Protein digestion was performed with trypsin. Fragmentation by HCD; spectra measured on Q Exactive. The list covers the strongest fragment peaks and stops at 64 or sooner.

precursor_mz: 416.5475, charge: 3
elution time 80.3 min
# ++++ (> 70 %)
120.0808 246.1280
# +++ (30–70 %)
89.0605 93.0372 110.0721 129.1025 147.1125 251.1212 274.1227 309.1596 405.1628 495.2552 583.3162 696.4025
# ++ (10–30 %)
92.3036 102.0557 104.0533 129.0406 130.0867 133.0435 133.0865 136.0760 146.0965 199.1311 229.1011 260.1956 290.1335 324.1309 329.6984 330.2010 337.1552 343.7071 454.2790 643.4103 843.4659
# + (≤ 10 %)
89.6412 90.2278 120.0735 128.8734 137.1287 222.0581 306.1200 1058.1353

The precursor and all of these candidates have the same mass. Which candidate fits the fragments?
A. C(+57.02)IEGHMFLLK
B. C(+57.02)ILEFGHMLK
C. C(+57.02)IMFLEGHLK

Candidate C, C(+57.02)IMFLEGHLK. Matches among the b and y ions: 3 for A, 3 for B and 9 for C.

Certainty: confident, 99%
Annotation:
102.0557 imm(E)
104.0533 imm(M)
110.0721 imm(H)
120.0808 imm(F)
129.1025 y1-H2O
130.0867 y1-NH3
133.0435 a1
147.1125 y1
199.1311 y3²⁺
246.1280 a2
260.1956 y2
274.1227 b2
306.1200 internal EGH-H2O
324.1309 internal EGH
405.1628 b3
454.2790 y4
583.3162 y5
696.4025 y6
843.4659 y7